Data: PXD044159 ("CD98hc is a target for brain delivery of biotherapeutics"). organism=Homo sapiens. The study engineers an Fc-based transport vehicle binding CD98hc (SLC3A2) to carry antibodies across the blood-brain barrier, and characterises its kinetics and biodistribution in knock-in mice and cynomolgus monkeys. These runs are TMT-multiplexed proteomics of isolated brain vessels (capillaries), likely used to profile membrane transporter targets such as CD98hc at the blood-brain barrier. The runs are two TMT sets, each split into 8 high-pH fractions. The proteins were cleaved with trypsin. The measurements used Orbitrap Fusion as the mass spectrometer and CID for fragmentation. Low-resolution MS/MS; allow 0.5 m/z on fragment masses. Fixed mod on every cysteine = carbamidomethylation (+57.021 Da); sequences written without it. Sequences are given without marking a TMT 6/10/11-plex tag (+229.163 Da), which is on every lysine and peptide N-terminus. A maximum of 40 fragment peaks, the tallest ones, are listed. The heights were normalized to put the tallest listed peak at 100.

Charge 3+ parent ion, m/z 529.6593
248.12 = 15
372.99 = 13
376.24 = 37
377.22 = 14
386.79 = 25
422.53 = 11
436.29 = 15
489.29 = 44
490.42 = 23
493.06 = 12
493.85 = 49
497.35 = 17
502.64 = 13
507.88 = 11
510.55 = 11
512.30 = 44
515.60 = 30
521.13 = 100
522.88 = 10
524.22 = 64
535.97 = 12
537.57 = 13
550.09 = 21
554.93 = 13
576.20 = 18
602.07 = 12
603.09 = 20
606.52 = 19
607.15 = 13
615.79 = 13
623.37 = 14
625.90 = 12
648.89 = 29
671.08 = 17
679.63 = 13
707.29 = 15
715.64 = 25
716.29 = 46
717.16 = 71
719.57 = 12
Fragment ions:
376.24,y1 +K
489.29,y2 +L
716.29,y4 +NI
386.79,b4²⁺
436.29,b5²⁺ +V
550.09,b7²⁺ +NI
606.52,b8²⁺ +L
497.35,b2-H2O
377.22,y1 iso1
Hits: {"REQEVNILK": 0.80}